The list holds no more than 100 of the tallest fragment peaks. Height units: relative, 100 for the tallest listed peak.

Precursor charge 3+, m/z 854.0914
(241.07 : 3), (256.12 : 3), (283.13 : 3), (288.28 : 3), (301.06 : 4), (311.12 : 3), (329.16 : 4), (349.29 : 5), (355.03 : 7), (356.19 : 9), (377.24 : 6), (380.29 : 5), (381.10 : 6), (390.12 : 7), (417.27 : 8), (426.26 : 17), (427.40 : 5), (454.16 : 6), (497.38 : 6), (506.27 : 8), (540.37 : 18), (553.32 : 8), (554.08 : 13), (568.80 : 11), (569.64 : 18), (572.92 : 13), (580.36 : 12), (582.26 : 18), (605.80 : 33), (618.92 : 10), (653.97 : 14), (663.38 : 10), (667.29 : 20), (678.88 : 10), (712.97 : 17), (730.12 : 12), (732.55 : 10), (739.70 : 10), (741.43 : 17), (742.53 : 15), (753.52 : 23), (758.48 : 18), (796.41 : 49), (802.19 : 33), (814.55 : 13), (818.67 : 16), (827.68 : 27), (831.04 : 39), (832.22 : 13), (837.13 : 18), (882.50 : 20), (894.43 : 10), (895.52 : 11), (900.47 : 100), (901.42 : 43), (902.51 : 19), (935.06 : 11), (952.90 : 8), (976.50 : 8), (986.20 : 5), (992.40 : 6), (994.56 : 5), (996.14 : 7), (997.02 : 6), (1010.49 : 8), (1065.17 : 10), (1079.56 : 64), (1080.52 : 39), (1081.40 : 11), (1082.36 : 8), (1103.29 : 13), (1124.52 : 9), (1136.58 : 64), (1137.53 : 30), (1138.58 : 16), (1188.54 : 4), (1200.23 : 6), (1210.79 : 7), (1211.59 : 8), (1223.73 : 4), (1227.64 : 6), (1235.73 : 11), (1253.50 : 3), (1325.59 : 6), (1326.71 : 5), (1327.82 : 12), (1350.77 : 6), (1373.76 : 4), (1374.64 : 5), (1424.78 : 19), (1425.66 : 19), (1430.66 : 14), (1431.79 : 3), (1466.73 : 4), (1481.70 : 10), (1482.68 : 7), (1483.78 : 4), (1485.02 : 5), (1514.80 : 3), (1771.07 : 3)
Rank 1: [Carbamidomethyl]-TPVPSTLM[Oxidation]PGGVDVGPSVESYELR - 0.70; else none of these - 0.30
Measured neutral mass: 2559.252 Da
Peaks accounted for: 288.28 [y2]; 417.27 [y3]; 580.36 [y4]; 667.29 [y5]; 796.41 [y6]; 895.52 [y7]; 1079.56 [y9]; 540.37 [y9 2+]; 1136.58 [y10]; 568.80 [y10 2+]; 1235.73 [y11]; 1350.77 [y12]; 831.04 [y16 2+]; 256.12 [b2]; 753.52 [b7]; 900.47 [b8]; 605.80 [b12 2+]; 1325.59 [b13]; 663.38 [b13 2+]; 1424.78 [b14]; 712.97 [b14 2+]; 1481.70 [b15]; 741.43 [b15 2+]; 882.50 [b8-H2O]; 732.55 [b15-H2O 2+]; 901.42 [b8 isotope]; 1080.52 [y9 isotope]; 1137.53 [y10 isotope]; 1326.71 [b13 isotope]; 1425.66 [b14 isotope]; 1482.68 [b15 isotope]

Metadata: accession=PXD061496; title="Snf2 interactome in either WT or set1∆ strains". Material from Saccharomyces cerevisiae was analysed. Digestion protease: trypsin. The mass spectrometer was Orbitrap Fusion. Fragment m/z values are accurate only to about 0.5.